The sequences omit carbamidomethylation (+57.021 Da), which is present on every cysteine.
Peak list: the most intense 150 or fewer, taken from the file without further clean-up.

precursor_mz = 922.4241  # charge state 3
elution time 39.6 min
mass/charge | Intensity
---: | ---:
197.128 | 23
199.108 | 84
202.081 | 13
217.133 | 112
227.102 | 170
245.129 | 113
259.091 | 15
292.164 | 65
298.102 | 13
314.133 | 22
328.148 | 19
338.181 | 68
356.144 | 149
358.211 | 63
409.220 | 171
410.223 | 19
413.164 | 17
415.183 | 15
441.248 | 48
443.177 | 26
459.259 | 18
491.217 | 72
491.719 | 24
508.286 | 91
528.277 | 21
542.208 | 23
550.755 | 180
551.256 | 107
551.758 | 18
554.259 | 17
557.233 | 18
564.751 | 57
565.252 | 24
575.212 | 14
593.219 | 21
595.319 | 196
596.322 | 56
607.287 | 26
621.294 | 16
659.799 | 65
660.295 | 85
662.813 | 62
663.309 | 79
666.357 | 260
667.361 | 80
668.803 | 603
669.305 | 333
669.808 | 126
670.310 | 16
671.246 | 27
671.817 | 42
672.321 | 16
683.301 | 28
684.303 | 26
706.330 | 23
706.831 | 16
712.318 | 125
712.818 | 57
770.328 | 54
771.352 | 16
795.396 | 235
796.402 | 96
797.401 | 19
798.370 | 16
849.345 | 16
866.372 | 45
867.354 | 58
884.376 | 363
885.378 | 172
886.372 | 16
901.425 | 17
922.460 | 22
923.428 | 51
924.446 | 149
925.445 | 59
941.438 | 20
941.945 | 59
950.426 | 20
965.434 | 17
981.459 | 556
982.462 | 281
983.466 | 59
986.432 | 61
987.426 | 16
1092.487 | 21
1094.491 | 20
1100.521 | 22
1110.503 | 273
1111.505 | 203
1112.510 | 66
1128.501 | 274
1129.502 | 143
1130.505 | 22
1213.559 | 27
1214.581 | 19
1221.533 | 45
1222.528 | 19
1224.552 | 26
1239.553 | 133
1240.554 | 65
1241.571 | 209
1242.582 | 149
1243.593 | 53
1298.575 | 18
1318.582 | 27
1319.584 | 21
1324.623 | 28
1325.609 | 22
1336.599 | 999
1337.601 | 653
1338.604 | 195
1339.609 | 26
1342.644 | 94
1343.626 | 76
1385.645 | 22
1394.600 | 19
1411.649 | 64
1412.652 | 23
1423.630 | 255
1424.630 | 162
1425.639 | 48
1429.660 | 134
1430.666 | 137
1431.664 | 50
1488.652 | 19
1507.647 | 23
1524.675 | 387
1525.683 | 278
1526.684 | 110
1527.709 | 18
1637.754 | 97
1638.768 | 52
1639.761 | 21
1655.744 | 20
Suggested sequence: YKFDESNPFITSPEEGEEASVAYR
Match confidence: 99%
PTMs: none
Monoisotopic mass: 2764.2504 Da
Intensity explained: 90%
Bond coverage: 20 of 23
Observed mass: 2764.250 Da
Order not fixed by the main ion series: Y1-K2, F3-D4, Y23-R24
Annotation: 199.108 = int PE-28 | 202.081 = int SN | 217.133 = int PF-28 | 227.102 = int PE | 245.129 = int PF | 259.091 = int EE | 292.164 = b2 | 314.133 = int SPE | 338.181 = y2 | 356.144 = int PEE | 358.211 = int PFI | 409.220 = y3 | 410.223 = y3 iso1 | 413.164 = int PEEG | 415.183 = int TSPE | 443.177 = int SPEE | 459.259 = int PFIT | 491.217 = b8^2 | 491.719 = b8^2 iso1 | 508.286 = y4 | 542.208 = int PEEGE | 554.259 = b4 | 564.751 = b9^2 | 565.252 = b9^2 iso1 | 595.319 = y5 | 596.322 = y5 iso1 | 621.294 = b10^2 | 659.799 = y12-18^2 | 660.295 = y12-17^2 | 662.813 = b11-18^2 | 663.309 = b11-17^2 | 666.357 = y6 | 667.361 = y6 iso1 | 668.803 = y12^2 | 669.305 = y12^2 iso1 | 669.808 = y12^2 iso2 | 670.310 = y12^2 iso3 | 671.246 = int PEEGEE | 671.817 = b11^2 | 672.321 = b11^2 iso1 | 683.301 = b5 | 706.330 = b12-18^2 | 706.831 = b12-18^2 iso1 | 712.318 = y13^2 | 712.818 = y13^2 iso1 | 770.328 = b6 | 795.396 = y7 | 796.402 = y7 iso1 | 797.401 = y7 iso2 | 866.372 = b7-18 | 867.354 = b7-17 | 884.376 = b7 | 885.378 = b7 iso1 | 924.446 = y8 | 925.445 = y8 iso1 | 941.438 = y17^2 | 981.459 = y9 | 982.462 = y9 iso1 | 983.466 = y9 iso2 | 1092.487 = y10-18 | 1110.503 = y10 | 1111.505 = y10 iso1 | 1112.510 = y10 iso2 | 1128.501 = b9 | 1129.502 = b9 iso1 | 1130.505 = b9 iso2 | 1221.533 = y11-18 | 1222.528 = y11-18 iso1 | 1224.552 = b10-17 | 1239.553 = y11 | 1240.554 = y11 iso1 | 1241.571 = b10 | 1242.582 = b10 iso1 | 1243.593 = b10 iso2 | 1318.582 = y12-18 | 1319.584 = y12-18 iso1 | 1324.623 = b11-18 | 1325.609 = b11-17 | 1336.599 = y12 | 1337.601 = y12 iso1 | 1338.604 = y12 iso2 | 1339.609 = y12 iso3 | 1411.649 = b12-18 | 1412.652 = b12-18 iso1 | 1423.630 = y13 | 1424.630 = y13 iso1 | 1425.639 = y13 iso2 | 1429.660 = b12 | 1430.666 = b12 iso1 | 1431.664 = b12 iso2 | 1507.647 = y14-17 | 1524.675 = y14 | 1525.683 = y14 iso1 | 1526.684 = y14 iso2 | 1637.754 = y15 | 1638.768 = y15 iso1 | 1639.761 = y15 iso2 | 1655.744 = b14

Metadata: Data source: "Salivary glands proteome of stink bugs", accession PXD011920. Experimental condition: material: salivary glands (mature females); extract: soluble protein, trypsin digest. The protease used was trypsin. The experiment used Q Exactive Plus as its mass spectrometer.